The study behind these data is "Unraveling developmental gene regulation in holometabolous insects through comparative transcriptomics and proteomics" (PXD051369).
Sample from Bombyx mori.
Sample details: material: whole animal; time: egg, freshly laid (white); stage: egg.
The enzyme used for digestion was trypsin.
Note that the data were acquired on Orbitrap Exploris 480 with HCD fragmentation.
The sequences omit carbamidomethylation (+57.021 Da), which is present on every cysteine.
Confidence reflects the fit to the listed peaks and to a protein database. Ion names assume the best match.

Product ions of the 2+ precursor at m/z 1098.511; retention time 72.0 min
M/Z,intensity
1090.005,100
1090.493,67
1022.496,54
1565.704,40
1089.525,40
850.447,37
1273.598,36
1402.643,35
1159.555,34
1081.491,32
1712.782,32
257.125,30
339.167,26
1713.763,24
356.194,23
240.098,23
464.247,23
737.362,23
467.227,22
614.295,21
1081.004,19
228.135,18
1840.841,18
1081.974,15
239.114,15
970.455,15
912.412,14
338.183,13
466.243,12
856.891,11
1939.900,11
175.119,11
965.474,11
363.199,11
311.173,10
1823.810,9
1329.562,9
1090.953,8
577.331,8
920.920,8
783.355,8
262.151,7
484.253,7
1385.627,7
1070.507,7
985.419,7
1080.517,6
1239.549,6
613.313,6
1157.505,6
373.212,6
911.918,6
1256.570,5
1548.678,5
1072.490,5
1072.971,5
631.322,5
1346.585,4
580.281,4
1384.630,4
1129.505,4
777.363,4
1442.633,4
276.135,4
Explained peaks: 175.12 = y1, 262.15 = y2, 363.20 = y3, 464.25 = y4, 577.33 = y5, 737.36 = y6, 850.45 = y7, 965.47 = y8, 1022.50 = y9, 1159.56 = y10, 580.28 = y10^2, 1273.60 = y11, 1402.64 = y12, 1565.70 = y13, 783.36 = y13^2, 1712.78 = y14, 856.89 = y14^2, 1840.84 = y15, 920.92 = y15^2, 1939.90 = y16, 970.46 = y16^2, 257.13 = b2, 356.19 = b3, 484.25 = b4, 631.32 = b5, 1346.59 = b11, 1256.57 = y11-NH3, 1384.63 = y12-H2O, 1385.63 = y12-NH3, 1548.68 = y13-NH3, 1823.81 = y15-NH3, 911.92 = y15-H2O^2, 912.41 = y15-NH3^2, 239.11 = b2-H2O, 240.10 = b2-NH3, 338.18 = b3-H2O, 339.17 = b3-NH3, 466.24 = b4-H2O, 467.23 = b4-NH3, 613.31 = b5-H2O, 614.30 = b5-NH3, 777.36 = b6-NH3, 1157.51 = b9-NH3, 1329.56 = b11-NH3, 1442.63 = b12-NH3, 1090.01 = precursor-NH3^2, 228.14 = int QV, 276.14 = int QF
First choice: QQVQFYENHGDICITTSR (almost certain)
Theoretical neutral mass: 2195.0066 Da | Explained intensity: 76% | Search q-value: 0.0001 | Stretches of unproven order: none